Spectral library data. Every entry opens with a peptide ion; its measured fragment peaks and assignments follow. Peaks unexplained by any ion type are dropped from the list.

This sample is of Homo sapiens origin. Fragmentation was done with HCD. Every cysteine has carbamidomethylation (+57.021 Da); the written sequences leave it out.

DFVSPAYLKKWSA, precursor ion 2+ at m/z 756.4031
120.0819;30% [F immonium]
136.0769;32% [Y immonium]
159.0928;4% [W immonium]
169.0990;5% [int. PA]
187.1092;13% [int. VS]
235.1098;68% [a2]
263.1048;100% [b2]
332.1627;6% [int. PAY]
334.1770;6% [a3]
362.1749;33% [b3]
449.2074;7% [b4]
491.2656;14% [y4]
532.3057;38% [y9²⁺]
566.8232;5% [y10-H2O²⁺]
575.8229;39% [y10²⁺]
619.3606;15% [y5]
732.4448;7% [y6]
747.3912;4% [parent-H2O²⁺]
895.5037;6% [y7]
966.5477;15% [y8]
1063.6046;81% [y9]
1150.6338;52% [y10]
1249.7095;12% [y11]
Match confidence: 98%